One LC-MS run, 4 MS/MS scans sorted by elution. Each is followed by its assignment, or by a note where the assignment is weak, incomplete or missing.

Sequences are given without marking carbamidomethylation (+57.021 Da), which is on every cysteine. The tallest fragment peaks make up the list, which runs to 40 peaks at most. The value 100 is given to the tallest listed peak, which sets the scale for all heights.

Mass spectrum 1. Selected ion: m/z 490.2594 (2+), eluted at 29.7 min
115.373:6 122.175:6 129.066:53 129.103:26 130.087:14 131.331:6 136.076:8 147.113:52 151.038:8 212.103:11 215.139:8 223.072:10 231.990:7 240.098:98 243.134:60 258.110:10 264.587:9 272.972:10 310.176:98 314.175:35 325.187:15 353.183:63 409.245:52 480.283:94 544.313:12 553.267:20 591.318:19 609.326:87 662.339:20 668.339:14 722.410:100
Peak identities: 722.41 (y6), 240.10 (b2-H2O), 310.18 (y2), 480.28 (y4), 609.33 (y5), 353.18 (b3-H2O), 243.13 (int(LE)), 409.25 (y3), 147.11 (y1), 129.10 (y1-H2O), 553.27 (b5-H2O), 591.32 (y5-H2O), 130.09 (y1-NH3), 258.11 (b2), 215.14 (int(LE-CO)), 136.08 (immonium Y)
Sequences that fit:
1. Q[+0.9840]QLEAVYK | favoured
2. QQ[+0.9840]LEAVYK | outside chance
The peaks do not settle the modification site.

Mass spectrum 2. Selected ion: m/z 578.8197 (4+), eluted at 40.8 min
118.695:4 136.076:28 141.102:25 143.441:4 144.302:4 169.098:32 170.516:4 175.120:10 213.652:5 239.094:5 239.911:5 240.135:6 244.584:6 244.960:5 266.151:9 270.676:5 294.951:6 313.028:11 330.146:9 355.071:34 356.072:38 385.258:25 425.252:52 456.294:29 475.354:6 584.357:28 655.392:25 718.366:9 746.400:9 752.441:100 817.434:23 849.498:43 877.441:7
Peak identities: 752.44 (y7), 425.25 (y8 2+), 849.50 (y8), 169.10 (b2), 456.29 (y4), 584.36 (y5), 136.08 (immonium Y), 385.26 (y3), 655.39 (y6), 141.10 (a2), 817.43 (b8), 175.12 (y1), 718.37 (b7), 266.15 (int(PAP)), 240.14 (b3)
Sequences that fit:
1. APANHQVVYTTLPAPPAQAPLR | secure

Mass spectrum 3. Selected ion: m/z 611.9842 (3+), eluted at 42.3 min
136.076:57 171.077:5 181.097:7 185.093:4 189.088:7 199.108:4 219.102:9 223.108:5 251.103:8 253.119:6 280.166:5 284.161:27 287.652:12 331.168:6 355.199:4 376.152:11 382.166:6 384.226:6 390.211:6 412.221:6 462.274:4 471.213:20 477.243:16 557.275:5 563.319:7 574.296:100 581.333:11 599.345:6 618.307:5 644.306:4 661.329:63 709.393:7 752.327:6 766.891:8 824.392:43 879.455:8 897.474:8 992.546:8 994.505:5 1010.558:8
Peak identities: 574.30 (y5), 661.33 (y6), 136.08 (immonium Y), 824.39 (y7), 284.16 (b3-H2O), 477.24 (y4), 287.65 (y5 2+), 581.33 (b6-H2O), 1010.56 (b11), 251.10 (int(YS)), 897.47 (b10), 992.55 (b11-H2O), 879.46 (b10-H2O), 766.89 (y15 2+), 189.09 (b2), 181.10 (int(PT-H2O)), 331.17 (y6 2+), 599.35 (b6), 390.21 (y3), 223.11 (int(YS-CO)), 557.28 (y5-NH3), 171.08 (b2-H2O), 618.31 (y12 2+), 994.51 (y9), 185.09 (int(PS)), 644.31 (y6-NH3), 199.11 (int(PT)), 355.20 (int(PTVG))
Sequences that fit:
1. TSLPTVGPSGLYSPSTNR | secure

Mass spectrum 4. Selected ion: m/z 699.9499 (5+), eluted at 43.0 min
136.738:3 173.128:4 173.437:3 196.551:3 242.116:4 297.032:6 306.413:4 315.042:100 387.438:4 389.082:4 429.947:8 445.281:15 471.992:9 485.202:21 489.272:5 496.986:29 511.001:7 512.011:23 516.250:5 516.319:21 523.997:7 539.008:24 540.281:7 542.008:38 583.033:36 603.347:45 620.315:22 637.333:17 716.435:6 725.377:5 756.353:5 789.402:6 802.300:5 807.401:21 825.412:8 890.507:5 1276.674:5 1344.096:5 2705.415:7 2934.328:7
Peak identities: 603.35 (y6), 485.20 (int(PGTND)), 807.40 (b8-H2O), 516.32 (y5), 637.33 (b6), 445.28 (y4), 825.41 (b8), 540.28 (int(PGSGQL)), 716.44 (y7), 890.51 (y9), 489.27 (y10 2+), 242.12 (int(PGS))
Sequences that fit:
1. DVHTALSTPGSGQLPGTNDLASTPGSGSSSISAGLQK | uncertain

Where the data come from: The specimen is from Homo sapiens. The proteins underwent trypsin digestion. Acquired with HCD fragmentation.